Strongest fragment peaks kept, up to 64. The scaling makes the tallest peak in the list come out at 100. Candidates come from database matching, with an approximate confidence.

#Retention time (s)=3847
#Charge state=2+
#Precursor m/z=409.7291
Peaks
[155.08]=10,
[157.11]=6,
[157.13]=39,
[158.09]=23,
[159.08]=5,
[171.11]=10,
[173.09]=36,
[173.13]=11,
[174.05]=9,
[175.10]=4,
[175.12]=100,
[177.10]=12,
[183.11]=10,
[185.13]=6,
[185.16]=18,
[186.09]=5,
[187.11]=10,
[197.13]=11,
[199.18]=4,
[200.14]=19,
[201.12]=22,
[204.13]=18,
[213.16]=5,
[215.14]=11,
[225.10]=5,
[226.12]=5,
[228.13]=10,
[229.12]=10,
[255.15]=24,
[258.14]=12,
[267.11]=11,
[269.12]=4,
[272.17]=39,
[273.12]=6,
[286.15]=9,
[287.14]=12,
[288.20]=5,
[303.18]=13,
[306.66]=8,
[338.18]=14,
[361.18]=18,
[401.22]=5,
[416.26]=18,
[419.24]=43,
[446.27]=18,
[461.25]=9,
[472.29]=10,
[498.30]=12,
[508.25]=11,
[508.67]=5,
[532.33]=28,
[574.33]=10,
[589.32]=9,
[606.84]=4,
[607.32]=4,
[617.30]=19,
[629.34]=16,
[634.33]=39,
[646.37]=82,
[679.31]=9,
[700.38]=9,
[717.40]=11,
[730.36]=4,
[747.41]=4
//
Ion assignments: 175.12: y(1); 272.17: y(2); 419.24: y(3); 532.33: y(4); 646.37: y(5); 717.40: y(6); 173.09: b(2); 287.14: b(3); 157.11: y(1)-H2O; 158.09: y(1)-NH3; 255.15: y(2)-NH3; 629.34: y(5)-NH3; 700.38: y(6)-NH3; 155.08: b(2)-H2O; 269.12: b(3)-H2O; 401.22: p-NH3++; 186.09: int AN; 200.14: int NI-CO; 228.13: int NI
Ranked matches: {"TANIFPR": "99%"}
Elemental formula: C37H59N11O10 | Cleavages seen: 6 of 6 | Protein: Ornithine cyclodeaminase/mu-crystallin family protein (SPO3821, Q5LLV0) | Location: 63-69 | Organism: Ruegeria pomeroyi | Precursor neutral mass: 817.444 Da | Order taken from the database: none

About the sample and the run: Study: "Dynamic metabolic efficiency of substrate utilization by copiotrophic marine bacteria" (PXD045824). Species in the dataset: Alteromonas macleodii and Ruegeria pomeroyi DSS-3. Sample details: strain: DSS-3; material: cells; medium: acetate. The digesting enzyme was trypsin. MS/MS acquired on Orbitrap Fusion.